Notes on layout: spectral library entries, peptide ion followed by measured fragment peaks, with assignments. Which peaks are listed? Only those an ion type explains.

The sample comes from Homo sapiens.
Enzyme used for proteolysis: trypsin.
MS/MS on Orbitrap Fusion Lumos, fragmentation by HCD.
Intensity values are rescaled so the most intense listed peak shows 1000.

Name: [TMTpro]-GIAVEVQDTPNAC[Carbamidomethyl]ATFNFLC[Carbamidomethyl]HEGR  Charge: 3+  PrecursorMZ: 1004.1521
774.469[1000] <b5>
645.426[550] <b4>
873.537[492] <b6>
546.358[473] <b3>
1794.788[385] <y15 iso1>
1116.624[346] <b8>
1217.672[314] <b9>
1793.786[311] <y15>
1351.622[305] <y11>
1280.585[294] <y10>
1511.654[271] <y12>
1032.468[250] <y8>
1179.537[228] <y9>
658.273[202] <y5>
212.103[199] <PN internal>
283.140[195] <PNA internal>
475.320[187] <b2>
1001.596[185] <b7>
498.242[176] <y4>
771.357[164] <y6>
1583.693[160] <y13 iso1>
232.140[151] <y2>
918.426[144] <y7>
1582.691[138] <y13>
897.396[131] <y15++>
361.183[107] <y3>
244.093[102] <QD internal>
1696.733[100] <y14>
343.161[92] <VQD internal>
1777.765[84] <y15-NH3 iso1>
362.236[78] <b1>
1776.760[63] <y15-NH3>
1199.661[60] <b9-H2O>
228.134[58] <VQ internal>
1189.675[58] <a9>
746.474[57] <a5>
889.386[52] <y15-NH3++ iso1>
443.171[52] <PNAC[Carbamidomethyl] internal>
345.140[44] <QDT internal>
888.887[43] <y15-NH3++>
447.325[42] <a2>
1494.632[42] <y12-NH3>
229.118[41] <VE internal>
1015.445[40] <y8-NH3>
617.431[37] <a4>
184.108[36] <PN-CO internal>
1334.598[35] <y11-NH3>
327.130[33] <QDT-H2O internal>
Conf.: very strong, 99%